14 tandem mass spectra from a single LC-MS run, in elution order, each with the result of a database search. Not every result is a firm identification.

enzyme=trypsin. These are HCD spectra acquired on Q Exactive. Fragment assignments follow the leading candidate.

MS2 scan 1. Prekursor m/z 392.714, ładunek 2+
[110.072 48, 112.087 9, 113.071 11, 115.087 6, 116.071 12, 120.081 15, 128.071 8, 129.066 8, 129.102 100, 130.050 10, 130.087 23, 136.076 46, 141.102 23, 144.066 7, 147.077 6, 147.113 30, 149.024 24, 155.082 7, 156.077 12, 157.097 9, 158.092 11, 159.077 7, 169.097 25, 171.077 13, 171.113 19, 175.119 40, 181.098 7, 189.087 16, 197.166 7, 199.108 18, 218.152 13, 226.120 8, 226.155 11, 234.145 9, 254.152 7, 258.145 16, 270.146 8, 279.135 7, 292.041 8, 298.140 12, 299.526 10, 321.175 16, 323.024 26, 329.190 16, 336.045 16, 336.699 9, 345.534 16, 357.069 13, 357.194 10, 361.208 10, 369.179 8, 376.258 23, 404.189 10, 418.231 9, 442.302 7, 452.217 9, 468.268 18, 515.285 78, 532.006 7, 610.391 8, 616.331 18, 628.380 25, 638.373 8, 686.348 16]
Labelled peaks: 147.113 y1+ | 218.152 y2+ | 418.231 y4+ | 515.285 y5+ | 258.145 y5++ | 616.331 y6+ | 357.194 y7++ | 169.097 b2+ | 270.146 b3+ | 129.102 y1-H2O+ | 130.087 y1-NH3+ | 141.102 a2+ | 298.140 PAE internal | 369.179 PAEA internal
Proposed peptide: APTPAEAK - 0.99
Elemental formula: C34H57N9O12 | Order not shown by the fragments: A5-E6

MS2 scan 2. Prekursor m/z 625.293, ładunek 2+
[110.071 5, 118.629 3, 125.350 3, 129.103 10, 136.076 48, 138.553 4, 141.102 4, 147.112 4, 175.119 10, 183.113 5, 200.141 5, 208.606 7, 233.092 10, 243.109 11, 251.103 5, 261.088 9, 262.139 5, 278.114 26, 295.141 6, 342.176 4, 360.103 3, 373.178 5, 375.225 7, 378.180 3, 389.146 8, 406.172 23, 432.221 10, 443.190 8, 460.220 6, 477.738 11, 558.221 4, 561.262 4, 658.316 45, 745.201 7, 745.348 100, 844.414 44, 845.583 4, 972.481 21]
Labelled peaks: 175.119 y1+ | 432.221 y3+ | 561.262 y4+ | 658.316 y5+ | 745.348 y6+ | 373.178 y6++ | 844.414 y7+ | 972.481 y8+ | 278.114 b2+ | 406.172 b3+ | 477.738 y8-H2O++ | 261.088 b2-NH3+ | 389.146 b3-NH3+ | 378.180 a3+ | 243.109 NQ internal | 342.176 NQV internal | 136.076 immonium Y
Proposed peptide: YNQVSPEQER - 0.99
Elemental formula: C52H80N16O20 | Order not shown by the fragments: Y1-N2, Q8-E9

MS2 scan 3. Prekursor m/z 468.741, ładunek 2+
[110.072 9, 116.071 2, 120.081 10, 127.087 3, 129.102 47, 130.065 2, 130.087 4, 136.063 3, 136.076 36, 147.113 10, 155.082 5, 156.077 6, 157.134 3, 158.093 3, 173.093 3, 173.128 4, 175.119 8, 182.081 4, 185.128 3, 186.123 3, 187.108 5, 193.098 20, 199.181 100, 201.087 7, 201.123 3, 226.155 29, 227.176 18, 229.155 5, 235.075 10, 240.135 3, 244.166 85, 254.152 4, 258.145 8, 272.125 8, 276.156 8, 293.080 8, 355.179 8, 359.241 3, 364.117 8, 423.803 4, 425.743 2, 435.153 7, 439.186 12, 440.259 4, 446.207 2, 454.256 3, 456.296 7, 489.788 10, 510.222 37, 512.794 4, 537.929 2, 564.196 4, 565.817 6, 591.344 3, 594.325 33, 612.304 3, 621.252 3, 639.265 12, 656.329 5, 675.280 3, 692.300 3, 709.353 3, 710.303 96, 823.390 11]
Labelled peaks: 147.113 y1+ | 510.222 y4+ | 639.265 y5+ | 710.303 y6+ | 823.390 y7+ | 227.176 b2+ | 129.102 y1-H2O+ | 130.087 y1-NH3+ | 621.252 y5-H2O+ | 199.181 a2+ | 364.117 M(ox)ES internal
Proposed peptide: LLAEM(ox)ESK - 0.80; LLAEM(ox)SEK - 0.05
These differ by one swap of neighbours.

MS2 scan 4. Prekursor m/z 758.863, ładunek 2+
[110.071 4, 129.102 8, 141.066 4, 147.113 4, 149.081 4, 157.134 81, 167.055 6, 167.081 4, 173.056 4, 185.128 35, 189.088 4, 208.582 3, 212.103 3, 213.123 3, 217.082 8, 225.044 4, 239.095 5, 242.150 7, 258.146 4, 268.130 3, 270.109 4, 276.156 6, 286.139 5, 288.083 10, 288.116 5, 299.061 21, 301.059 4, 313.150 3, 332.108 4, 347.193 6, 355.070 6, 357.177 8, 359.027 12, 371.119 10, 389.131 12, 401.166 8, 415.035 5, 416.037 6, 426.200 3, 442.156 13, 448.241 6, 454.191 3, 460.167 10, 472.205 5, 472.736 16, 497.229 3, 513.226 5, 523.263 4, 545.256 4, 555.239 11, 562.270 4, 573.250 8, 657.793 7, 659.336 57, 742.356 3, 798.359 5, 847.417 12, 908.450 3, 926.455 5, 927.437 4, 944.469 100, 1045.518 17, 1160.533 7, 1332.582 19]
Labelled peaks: 147.113 y1+ | 276.156 y2+ | 347.193 y3+ | 448.241 y4+ | 659.336 y6+ | 847.417 y8+ | 944.469 y9+ | 472.736 y9++ | 1045.518 y10+ | 523.263 y10++ | 1160.533 y11+ | 1332.582 y13+ | 185.128 b2+ | 242.150 b3+ | 357.177 b4+ | 472.205 b5+ | 573.250 b6+ | 129.102 y1-H2O+ | 258.146 y2-H2O+ | 545.256 y5-NH3+ | 926.455 y9-H2O+ | 927.437 y9-NH3+ | 657.793 y13-H2O++ | 454.191 b5-H2O+ | 555.239 b6-H2O+ | 157.134 a2+ | 173.056 GD internal | 189.088 ST internal | 212.103 PN internal | 217.082 DT internal | 286.139 IGD internal | 288.083 GDD internal | 313.150 TPN internal | 332.108 DDT internal | 389.131 GDDT internal | 401.166 IGDD internal
Proposed peptide: AIGDDTPSTPNTAEK - 0.99
Elemental formula: C62H101N17O27 | Order not shown by the fragments: A1-I2, S8-T9, P10-N11

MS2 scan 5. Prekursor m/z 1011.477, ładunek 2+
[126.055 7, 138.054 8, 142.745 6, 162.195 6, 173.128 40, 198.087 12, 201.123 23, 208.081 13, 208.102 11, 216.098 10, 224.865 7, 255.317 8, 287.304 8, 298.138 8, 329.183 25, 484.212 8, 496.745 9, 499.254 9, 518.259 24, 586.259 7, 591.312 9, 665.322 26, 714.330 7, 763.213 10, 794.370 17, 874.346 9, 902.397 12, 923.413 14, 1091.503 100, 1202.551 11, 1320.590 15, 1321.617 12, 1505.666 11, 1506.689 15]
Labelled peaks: 518.259 y5+ | 665.322 y6+ | 794.370 y7+ | 923.413 y8+ | 1091.503 y10+ | 1320.590 y12+ | 201.123 b2+ | 329.183 b3+ | 1202.551 y11-NH3+ | 499.254 b5-H2O+ | 173.128 a2+ | 198.087 QS-H2O internal | 216.098 QS internal | 298.138 PAE internal
Proposed peptide: TVQSTGQTQPAEEFGNEAK - 0.99
Elemental formula: C84H132N24O34 | Order not shown by the fragments: T1-V2, S4-Q7, T8-Q9, P10-A11, G15-K19

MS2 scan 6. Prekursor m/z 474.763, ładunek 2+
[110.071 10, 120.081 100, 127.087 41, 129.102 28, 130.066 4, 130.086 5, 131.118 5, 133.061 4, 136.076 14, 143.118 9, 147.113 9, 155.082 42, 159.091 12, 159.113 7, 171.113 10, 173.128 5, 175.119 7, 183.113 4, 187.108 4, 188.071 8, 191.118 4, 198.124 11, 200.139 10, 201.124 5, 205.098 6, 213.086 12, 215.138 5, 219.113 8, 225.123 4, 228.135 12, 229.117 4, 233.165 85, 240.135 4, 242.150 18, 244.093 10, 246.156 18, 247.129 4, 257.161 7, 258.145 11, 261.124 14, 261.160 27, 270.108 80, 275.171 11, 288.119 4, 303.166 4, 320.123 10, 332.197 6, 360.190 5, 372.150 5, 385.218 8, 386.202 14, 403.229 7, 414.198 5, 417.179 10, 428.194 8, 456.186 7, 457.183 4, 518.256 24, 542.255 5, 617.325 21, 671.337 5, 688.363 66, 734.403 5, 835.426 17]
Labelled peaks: 147.113 y1+ | 275.171 y2+ | 403.229 y3+ | 518.256 y4+ | 617.325 y5+ | 688.363 y6+ | 835.426 y7+ | 261.160 b2+ | 332.197 b3+ | 129.102 y1-H2O+ | 130.086 y1-NH3+ | 257.161 y2-H2O+ | 258.145 y2-NH3+ | 385.218 y3-H2O+ | 386.202 y3-NH3+ | 671.337 y6-NH3+ | 233.165 a2+ | 143.118 AV-CO internal | 171.113 AV internal | 191.118 FA-CO internal | 219.113 FA internal | 244.093 DQ internal | 372.150 DQQ internal | 414.198 AVDQ internal | 120.081 immonium F
Proposed peptide: LFAVDQQK - 0.99
Elemental formula: C43H69N11O13 | Order not shown by the fragments: none

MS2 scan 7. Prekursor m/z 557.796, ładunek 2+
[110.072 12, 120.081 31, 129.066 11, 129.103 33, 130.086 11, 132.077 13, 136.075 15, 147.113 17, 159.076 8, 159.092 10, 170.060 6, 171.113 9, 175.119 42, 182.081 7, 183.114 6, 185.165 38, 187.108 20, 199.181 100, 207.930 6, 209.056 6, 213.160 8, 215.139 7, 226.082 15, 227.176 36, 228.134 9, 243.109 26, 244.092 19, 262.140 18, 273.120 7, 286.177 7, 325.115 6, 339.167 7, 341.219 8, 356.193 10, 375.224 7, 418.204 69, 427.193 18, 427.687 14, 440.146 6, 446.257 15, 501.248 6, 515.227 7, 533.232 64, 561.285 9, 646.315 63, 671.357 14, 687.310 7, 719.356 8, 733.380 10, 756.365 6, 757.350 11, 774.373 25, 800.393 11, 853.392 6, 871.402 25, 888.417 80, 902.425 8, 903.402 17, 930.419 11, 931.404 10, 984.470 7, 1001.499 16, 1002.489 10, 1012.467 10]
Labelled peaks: 175.119 y1+ | 418.204 y4+ | 533.232 y5+ | 646.315 y6+ | 774.373 y7+ | 888.417 y8+ | 1001.499 y9+ | 227.176 b2+ | 341.219 b3+ | 273.120 y2-NH3+ | 756.365 y7-H2O+ | 757.350 y7-NH3+ | 984.470 y9-NH3+ | 199.181 a2+ | 129.066 GA internal | 228.134 LN internal | 243.109 NQ internal | 244.092 DGA internal | 356.193 LNQ internal
Proposed peptide: LLNQLDGADR - 0.99
Elemental formula: C46H79N15O17 | Order not shown by the fragments: G7-D9

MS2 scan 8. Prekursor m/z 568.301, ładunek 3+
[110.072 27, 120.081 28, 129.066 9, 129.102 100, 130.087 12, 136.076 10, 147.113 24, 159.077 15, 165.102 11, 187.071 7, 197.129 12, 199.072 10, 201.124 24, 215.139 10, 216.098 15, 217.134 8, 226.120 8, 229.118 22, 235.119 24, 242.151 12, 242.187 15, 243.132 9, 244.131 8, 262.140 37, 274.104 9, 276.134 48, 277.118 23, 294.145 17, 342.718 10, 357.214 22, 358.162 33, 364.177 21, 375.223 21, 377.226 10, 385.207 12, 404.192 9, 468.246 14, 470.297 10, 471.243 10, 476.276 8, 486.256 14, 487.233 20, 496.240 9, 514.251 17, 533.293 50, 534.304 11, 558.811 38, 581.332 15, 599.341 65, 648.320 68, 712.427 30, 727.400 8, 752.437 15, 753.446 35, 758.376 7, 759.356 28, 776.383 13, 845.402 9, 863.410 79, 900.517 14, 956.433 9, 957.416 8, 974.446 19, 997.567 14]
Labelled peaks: 147.113 y1+ | 262.140 y2+ | 375.223 y3+ | 476.276 y4+ | 533.293 y5+ | 648.320 y6+ | 776.383 y7+ | 863.410 y8+ | 496.240 y9++ | 242.187 b2+ | 357.214 b3+ | 470.297 b4+ | 599.341 b5+ | 712.427 b6+ | 129.102 y1-H2O+ | 130.087 y1-NH3+ | 244.131 y2-H2O+ | 759.356 y7-NH3+ | 845.402 y8-H2O+ | 974.446 y9-NH3+ | 487.233 y9-H2O++ | 581.332 b5-H2O+ | 159.077 GT internal | 197.129 TL-H2O internal | 201.124 DL-CO internal | 215.139 TL internal | 216.098 QS internal | 229.118 DL internal | 242.151 IQ internal | 243.132 LE internal | 274.104 DGT internal | 358.162 DLE internal | 471.243 DLEI internal | 486.256 KDLE internal
Proposed peptide: LKDLEIQSQDGTLDK - 0.99
Elemental formula: C72H123N19O28 | Order not shown by the fragments: L1-K2

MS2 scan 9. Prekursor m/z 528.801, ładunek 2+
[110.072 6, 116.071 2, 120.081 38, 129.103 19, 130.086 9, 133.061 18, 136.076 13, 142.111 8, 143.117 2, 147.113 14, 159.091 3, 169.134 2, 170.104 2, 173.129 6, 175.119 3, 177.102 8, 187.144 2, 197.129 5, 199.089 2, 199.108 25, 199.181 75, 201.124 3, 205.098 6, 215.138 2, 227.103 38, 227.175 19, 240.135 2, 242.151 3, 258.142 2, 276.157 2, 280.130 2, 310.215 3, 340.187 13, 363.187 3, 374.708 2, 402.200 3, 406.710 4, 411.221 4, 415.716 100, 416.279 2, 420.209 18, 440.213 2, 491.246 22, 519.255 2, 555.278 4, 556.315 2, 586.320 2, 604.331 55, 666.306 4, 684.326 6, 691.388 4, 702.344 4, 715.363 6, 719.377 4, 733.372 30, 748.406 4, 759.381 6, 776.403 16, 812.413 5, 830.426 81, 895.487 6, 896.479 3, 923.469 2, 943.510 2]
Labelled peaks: 147.113 y1+ | 276.157 y2+ | 363.187 y3+ | 420.209 y4+ | 491.246 y5+ | 604.331 y6+ | 733.372 y7+ | 830.426 y8+ | 415.716 y8++ | 943.510 y9+ | 227.175 b2+ | 129.103 y1-H2O+ | 130.086 y1-NH3+ | 258.142 y2-H2O+ | 402.200 y4-H2O+ | 586.320 y6-H2O+ | 715.363 y7-H2O+ | 812.413 y8-H2O+ | 406.710 y8-H2O++ | 199.181 a2+ | 199.108 PE-CO internal | 227.103 PE internal | 242.151 LAG internal | 340.187 LPE internal | 411.221 PELA internal | 555.278 PELAGS internal
Proposed peptide: ILPELAGSEK - 0.99
Elemental formula: C47H81N11O16 | Order not shown by the fragments: none

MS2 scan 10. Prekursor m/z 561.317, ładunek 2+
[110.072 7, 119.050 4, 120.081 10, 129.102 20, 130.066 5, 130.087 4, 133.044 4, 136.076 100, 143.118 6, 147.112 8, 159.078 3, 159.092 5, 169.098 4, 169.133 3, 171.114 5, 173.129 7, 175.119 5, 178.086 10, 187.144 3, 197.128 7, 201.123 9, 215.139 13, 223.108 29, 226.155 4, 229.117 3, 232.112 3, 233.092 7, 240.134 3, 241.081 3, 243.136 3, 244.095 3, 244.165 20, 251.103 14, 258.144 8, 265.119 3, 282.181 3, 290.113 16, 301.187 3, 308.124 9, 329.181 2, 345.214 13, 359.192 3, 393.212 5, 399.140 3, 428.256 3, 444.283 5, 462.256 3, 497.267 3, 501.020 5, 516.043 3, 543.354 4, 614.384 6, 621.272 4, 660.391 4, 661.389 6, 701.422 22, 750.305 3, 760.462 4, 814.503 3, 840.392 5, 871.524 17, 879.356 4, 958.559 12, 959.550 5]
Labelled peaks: 147.112 y1+ | 244.165 y2+ | 345.214 y3+ | 444.283 y4+ | 543.354 y5+ | 614.384 y6+ | 701.422 y7+ | 814.503 y8+ | 871.524 y9+ | 958.559 y10+ | 251.103 b2+ | 308.124 b3+ | 129.102 y1-H2O+ | 130.087 y1-NH3+ | 226.155 y2-H2O+ | 233.092 b2-H2O+ | 290.113 b3-H2O+ | 223.108 a2+ | 143.118 GL-CO internal | 159.078 SA internal | 171.114 GL internal | 173.129 LS-CO internal | 201.123 LS internal | 240.134 SGL-H2O internal | 258.144 SGL internal | 329.181 GLSA internal | 136.076 immonium Y
Proposed peptide: YSGLSAVVTPK - 0.99
Elemental formula: C51H84N12O16 | Order not shown by the fragments: none

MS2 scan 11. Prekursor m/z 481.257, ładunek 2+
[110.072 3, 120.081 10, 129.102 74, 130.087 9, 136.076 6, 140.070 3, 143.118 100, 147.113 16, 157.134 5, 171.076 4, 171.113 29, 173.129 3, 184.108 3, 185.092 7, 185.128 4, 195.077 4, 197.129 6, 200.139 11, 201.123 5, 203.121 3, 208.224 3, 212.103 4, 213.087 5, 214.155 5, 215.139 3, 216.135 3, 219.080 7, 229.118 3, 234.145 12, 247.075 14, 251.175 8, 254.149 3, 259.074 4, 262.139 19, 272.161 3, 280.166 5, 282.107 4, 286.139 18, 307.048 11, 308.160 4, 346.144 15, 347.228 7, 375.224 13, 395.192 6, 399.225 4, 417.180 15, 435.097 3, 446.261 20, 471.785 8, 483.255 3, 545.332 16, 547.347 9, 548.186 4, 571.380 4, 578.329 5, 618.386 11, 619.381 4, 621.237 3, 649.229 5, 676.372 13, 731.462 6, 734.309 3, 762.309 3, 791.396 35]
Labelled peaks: 147.113 y1+ | 262.139 y2+ | 375.224 y3+ | 446.261 y4+ | 545.332 y5+ | 676.372 y6+ | 791.396 y7+ | 171.113 b2+ | 286.139 b3+ | 417.180 b4+ | 129.102 y1-H2O+ | 130.087 y1-NH3+ | 143.118 a2+ | 157.134 AL-CO internal | 185.128 AL internal | 201.123 LD-CO internal | 219.080 DM-CO internal | 229.118 LD internal | 247.075 DM internal | 346.144 DMV internal | 399.225 VALD internal
Proposed peptide: GLDMVALDK - 0.99
Elemental formula: C41H72N10O14S | Order not shown by the fragments: G1-L2
Likely co-fragmented peptide: QTLASILSK, charge 2, m/z 480.79; its peaks: 234.145 y2+ | 347.228 y3+ | 547.347 y5+ | 618.386 y6+ | 731.462 y7+

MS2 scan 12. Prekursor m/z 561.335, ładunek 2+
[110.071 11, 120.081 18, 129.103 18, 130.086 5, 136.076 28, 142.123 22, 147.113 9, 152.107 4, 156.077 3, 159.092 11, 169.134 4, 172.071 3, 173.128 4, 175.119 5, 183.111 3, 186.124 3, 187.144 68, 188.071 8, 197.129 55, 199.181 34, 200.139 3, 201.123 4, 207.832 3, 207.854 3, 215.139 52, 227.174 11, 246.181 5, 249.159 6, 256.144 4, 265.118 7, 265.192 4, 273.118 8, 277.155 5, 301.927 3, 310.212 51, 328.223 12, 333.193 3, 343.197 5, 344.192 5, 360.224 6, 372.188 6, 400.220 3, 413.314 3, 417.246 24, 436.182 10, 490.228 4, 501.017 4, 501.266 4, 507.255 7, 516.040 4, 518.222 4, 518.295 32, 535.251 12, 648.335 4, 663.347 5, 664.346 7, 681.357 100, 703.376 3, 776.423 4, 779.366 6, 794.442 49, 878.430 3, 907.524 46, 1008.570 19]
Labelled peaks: 147.113 y1+ | 246.181 y2+ | 360.224 y3+ | 417.246 y4+ | 518.295 y5+ | 681.357 y6+ | 794.442 y7+ | 907.524 y8+ | 1008.570 y9+ | 215.139 b2+ | 328.223 b3+ | 129.103 y1-H2O+ | 130.086 y1-NH3+ | 343.197 y3-NH3+ | 400.220 y4-NH3+ | 501.266 y5-NH3+ | 663.347 y6-H2O+ | 776.423 y7-H2O+ | 197.129 b2-H2O+ | 310.212 b3-H2O+ | 187.144 a2+ | 172.071 GN internal | 199.181 LI-CO internal | 227.174 LI internal | 249.159 IY-CO internal | 265.118 YT internal | 273.118 TGN internal | 277.155 IY internal | 372.188 TGNV internal | 436.182 YTGN internal | 136.076 immonium Y
Proposed peptide: ITLIYTGNVK - 0.99
Elemental formula: C52H88N12O15 | Order not shown by the fragments: none

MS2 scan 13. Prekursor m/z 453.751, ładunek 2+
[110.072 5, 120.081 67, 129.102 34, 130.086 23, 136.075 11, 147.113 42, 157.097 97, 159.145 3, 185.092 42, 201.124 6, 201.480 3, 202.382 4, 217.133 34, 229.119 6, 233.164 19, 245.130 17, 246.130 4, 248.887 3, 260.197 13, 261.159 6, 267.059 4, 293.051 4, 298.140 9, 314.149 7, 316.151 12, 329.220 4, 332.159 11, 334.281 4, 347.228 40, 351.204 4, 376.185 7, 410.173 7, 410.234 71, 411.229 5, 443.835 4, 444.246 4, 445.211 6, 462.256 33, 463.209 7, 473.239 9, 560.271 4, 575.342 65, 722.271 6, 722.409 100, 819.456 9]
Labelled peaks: 147.113 y1+ | 260.197 y2+ | 347.228 y3+ | 462.256 y4+ | 575.342 y5+ | 722.409 y6+ | 819.456 y7+ | 410.234 y7++ | 185.092 b2+ | 332.159 b3+ | 560.271 b5+ | 129.102 y1-H2O+ | 130.086 y1-NH3+ | 329.220 y3-H2O+ | 444.246 y4-H2O+ | 314.149 b3-H2O+ | 157.097 a2+ | 201.124 SL internal | 217.133 PF-CO internal | 229.119 LD internal | 233.164 FL-CO internal | 245.130 PF internal | 261.159 FL internal | 298.140 LDS-H2O internal | 316.151 LDS internal | 376.185 FLD internal | 473.239 PFLD internal | 120.081 immonium F
Proposed peptide: SPFLDSLK - 0.99
Elemental formula: C42H67N9O13 | Order not shown by the fragments: none

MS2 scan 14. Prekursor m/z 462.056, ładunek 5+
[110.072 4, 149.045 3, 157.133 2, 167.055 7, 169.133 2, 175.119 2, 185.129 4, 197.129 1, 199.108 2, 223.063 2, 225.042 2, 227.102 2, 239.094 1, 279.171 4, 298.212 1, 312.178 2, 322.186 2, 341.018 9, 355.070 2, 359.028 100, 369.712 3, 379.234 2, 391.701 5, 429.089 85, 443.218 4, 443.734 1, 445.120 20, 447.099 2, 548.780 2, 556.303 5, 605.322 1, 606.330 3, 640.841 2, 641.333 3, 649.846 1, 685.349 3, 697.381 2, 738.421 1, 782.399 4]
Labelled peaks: 175.119 y1+ | 312.178 y2+ | 443.218 y3+ | 556.303 y4+ | 685.349 y5+ | 782.399 y6+ | 391.701 y6++ | 185.129 b2+ | 298.212 b3+ | 606.330 b11++ | 697.381 b13-H2O++ | 157.133 a2+ | 110.072 immonium H
Proposed peptide: IAIHLNDTHPVLSIPELMHR - 0.90
Elemental formula: C103H168N30O28S | Order not shown by the fragments: I1-A2, H4-V11, L12-I14